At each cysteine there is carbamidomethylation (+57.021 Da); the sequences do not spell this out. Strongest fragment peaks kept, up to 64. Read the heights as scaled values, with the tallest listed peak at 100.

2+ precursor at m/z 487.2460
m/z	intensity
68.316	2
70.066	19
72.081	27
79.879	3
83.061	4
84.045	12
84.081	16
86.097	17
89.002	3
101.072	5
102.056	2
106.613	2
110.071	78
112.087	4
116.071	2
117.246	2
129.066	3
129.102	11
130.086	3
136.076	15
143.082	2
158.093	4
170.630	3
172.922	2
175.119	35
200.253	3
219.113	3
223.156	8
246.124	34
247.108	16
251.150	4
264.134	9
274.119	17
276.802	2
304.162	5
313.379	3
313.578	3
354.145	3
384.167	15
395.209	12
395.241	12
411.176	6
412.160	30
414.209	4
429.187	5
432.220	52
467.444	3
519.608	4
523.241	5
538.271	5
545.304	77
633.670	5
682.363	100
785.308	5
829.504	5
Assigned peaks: 175.12 = y1, 304.16 = y2, 432.22 = y3, 545.30 = y4, 682.36 = y5, 429.19 = b3, 158.09 = y1-NH3, 414.21 = y3-H2O, 274.12 = b2-H2O, 411.18 = b3-H2O, 412.16 = b3-NH3, 101.07 = a1, 264.13 = a2, 223.16 = internal-HI-CO, 251.15 = internal-HI, 84.05 = Imm-E-H2O, 86.10 = Imm-L/I, 102.06 = Imm-E, 110.07 = Imm-H, 112.09 = Imm-R-NH3, 136.08 = Imm-Y
Potential peptides: {"QYHIQER": 0.99}
Elemental formula: C42H64N14O13; Mass error: -0.3 ppm; Intensity explained: 67%; Protein's organism: Schistosoma mansoni; Neutral mass: 972.477 Da; Residues whose order the peaks leave open: Q1-Y2

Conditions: Sample organism: Schistosoma mansoni. Experimental condition: material: esophageal fragment; time: adult, 45 days after mouse infection. Peptides were generated by digestion with trypsin.